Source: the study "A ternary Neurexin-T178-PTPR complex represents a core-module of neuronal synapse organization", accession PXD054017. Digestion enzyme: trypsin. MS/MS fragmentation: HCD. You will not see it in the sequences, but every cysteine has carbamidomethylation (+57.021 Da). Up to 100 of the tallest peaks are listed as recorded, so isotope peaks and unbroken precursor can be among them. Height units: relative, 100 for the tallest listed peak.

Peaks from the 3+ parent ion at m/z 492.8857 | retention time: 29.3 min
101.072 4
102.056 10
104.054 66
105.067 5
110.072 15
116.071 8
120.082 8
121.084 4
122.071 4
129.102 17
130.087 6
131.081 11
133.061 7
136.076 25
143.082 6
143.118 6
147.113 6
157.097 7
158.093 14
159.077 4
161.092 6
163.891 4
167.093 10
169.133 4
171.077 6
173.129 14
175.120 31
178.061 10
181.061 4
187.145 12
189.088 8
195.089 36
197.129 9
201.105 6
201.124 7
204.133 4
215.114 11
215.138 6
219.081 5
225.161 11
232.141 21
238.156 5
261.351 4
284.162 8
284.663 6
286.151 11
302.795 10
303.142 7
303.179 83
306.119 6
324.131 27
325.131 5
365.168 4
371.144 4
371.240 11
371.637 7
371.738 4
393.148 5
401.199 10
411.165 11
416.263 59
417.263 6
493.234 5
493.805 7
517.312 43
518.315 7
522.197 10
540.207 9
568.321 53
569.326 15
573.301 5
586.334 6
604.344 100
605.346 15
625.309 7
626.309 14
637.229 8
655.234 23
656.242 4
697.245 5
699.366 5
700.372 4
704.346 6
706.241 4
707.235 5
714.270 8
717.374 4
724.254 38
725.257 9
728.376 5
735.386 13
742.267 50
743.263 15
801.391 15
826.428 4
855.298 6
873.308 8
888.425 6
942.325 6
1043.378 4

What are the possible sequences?
GHESEDSMSTLAGR (0.99)

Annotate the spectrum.
102.056 → immonium E
104.054 → immonium M
110.072 → immonium H
158.093 → y1-NH3
161.092 → internal-ST-CO
167.093 → a2
171.077 → internal-ST-H2O
175.120 → y1
187.145 → internal-TL-CO
189.088 → internal-ST
195.089 → b2
197.129 → internal-TL-H2O
215.114 → y2-NH3
215.138 → internal-TL
219.081 → internal-SM
232.141 → y2
286.151 → y3-NH3
303.179 → y3
306.119 → b3-H2O
324.131 → b3
371.637 → b7++
411.165 → b4
416.263 → y4
417.263 → y4 iso1
517.312 → y5
518.315 → y5 iso1
522.197 → b5-H2O
540.207 → b5
586.334 → y6-H2O
604.344 → y6
605.346 → y6 iso1
637.229 → b6-H2O
655.234 → b6
656.242 → b6 iso1
714.270 → a7
717.374 → y7-H2O
724.254 → b7-H2O
725.257 → b7-H2O iso1
735.386 → y7
742.267 → b7
743.263 → b7 iso1
855.298 → b8-H2O
873.308 → b8
942.325 → b9-H2O
1043.378 → b10-H2O

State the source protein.
Neogenin (Neo1, P97798, Mus musculus), residues 1248 to 1261; number of other genes with the same peptide: 1.

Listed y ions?
y1, y2, y3, y4, y5, y6 and y7.

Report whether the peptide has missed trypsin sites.
None.